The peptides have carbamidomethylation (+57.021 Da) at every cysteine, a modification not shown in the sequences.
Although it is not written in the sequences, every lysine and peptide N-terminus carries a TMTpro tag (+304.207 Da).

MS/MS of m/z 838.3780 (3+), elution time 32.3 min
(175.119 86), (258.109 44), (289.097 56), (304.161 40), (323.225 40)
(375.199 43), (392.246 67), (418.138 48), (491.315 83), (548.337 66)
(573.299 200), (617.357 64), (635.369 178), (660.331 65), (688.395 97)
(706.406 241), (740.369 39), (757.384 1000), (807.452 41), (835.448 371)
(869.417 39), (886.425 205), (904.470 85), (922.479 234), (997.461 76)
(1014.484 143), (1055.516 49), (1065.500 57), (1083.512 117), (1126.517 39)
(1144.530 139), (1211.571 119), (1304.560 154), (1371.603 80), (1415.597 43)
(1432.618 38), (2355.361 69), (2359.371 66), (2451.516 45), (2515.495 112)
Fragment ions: 175.119 y1 +R; 304.161 y2 +E; 375.199 y3 +A; 573.299 y5 +PT; 660.331 y6 +S; 757.384 y7 +P; 886.425 y8 +E; 1014.484 y9 +Q; 392.246 b1 +S; 491.315 b2 +V; 548.337 b3 +G; 635.369 b4 +S; 706.406 b5 +A; 835.448 b6 +E; 922.479 b7 +S; 997.461 y9-NH3; 617.357 b4-H2O; 688.395 b5-H2O; 904.470 b7-H2O; 807.452 a6; 258.109 EQ internal; 289.097 CQ internal; 418.138 QCE internal
First choice: SVGSAESCQCEQEPSPTAER
Estimated confidence: 0.99
Lower-ranked matches: none found
Elemental formula: C93[13C]7H162N28[15N]2O41S2; Precursor error: -0.4 ppm; Bond coverage: 15 of 19; From protein: Alpha- and gamma-adaptin-binding protein p34 (Aagab, Q9R0Z7); Precursor neutral mass: 2512.112 Da; Residues the ladder does not order: C8-E11, P16-T17

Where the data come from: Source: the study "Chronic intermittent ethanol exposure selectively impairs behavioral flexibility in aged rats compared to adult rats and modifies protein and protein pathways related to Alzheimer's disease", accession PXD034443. Sample from Rattus norvegicus. Recorded for this sample: material: hippocampus; time: aged (70 weeks old at start); tmt mix: ethanol gavage and water gavage rats; fraction: 3. Enzymatic digestion was performed using trypsin. Instrument for these spectra: Q Exactive HF.